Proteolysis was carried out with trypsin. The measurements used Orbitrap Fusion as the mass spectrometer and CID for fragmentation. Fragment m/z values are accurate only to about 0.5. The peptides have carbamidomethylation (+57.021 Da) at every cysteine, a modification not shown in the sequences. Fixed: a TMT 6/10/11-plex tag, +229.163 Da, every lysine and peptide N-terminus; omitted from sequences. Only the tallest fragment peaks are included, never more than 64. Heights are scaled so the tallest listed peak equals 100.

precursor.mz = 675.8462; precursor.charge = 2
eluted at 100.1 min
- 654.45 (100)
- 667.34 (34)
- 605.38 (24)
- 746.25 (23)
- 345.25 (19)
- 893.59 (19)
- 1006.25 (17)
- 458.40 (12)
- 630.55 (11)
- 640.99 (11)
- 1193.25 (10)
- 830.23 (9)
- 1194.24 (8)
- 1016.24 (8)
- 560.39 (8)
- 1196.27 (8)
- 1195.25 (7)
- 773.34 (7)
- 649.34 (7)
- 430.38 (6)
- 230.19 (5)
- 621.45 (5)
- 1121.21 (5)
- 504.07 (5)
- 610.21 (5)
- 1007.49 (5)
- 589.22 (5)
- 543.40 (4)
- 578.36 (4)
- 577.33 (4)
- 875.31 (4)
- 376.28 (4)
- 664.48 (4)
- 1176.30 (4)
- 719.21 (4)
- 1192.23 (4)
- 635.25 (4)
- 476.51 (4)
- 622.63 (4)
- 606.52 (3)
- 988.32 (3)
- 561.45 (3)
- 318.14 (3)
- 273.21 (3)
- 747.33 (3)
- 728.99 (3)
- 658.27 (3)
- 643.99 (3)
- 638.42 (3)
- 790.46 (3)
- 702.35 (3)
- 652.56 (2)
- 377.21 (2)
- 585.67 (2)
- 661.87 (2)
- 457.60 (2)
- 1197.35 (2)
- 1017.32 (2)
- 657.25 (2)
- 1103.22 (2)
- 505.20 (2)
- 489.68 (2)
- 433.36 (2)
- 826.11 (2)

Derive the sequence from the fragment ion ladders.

With a charge of 2+, the precursor at m/z 675.8462 amounts to 1349.678 Da as a neutral molecule.

y fragments, read from the C-terminus, starting with one water and one proton (19.018):
y? 578.36: +559.34 = an open gap
y? 649.34: +70.98 = A
y? 746.25: +96.91 = P
y? 893.59: +147.34 = F
y? 1006.25: +112.66 = L/I
What is left from the last y ion to MH+: 344.44 = D with the terminal +229.16

In the b series, reading runs from the N-terminus and begins at a proton (1.007):
b1 345.25: +344.24 = D with the terminal +229.16
b2 458.40: +113.15 = L/I
b3 605.38: +146.98 = F
b4 702.35: +96.97 = P
b5 773.34: +70.99 = A
b6 830.23: +56.89 = G
Last b ion to whole peptide (MH+, less water): 502.44 = an open gap

Combined: DLFPAG[gap 502.44]. These steps give only the mass of each gap. L = Leu or Ile.

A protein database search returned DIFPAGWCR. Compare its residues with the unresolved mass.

Gap 502.44 -> WC[Carbamidomethyl]R (502.211)
Whole peptide: calculated 1349.675 Da, measured 1349.678.

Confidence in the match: high, 99%
Fragment assignments:
578.36	y4
649.34	y5
746.25	y6
893.59	y7
1006.25	y8
345.25	b1
458.40	b2
605.38	b3
702.35	b4
773.34	b5
830.23	b6
318.14	y2-NH3
430.38	a2
577.33	a3
606.52	b3 M+1
747.33	y6 M+1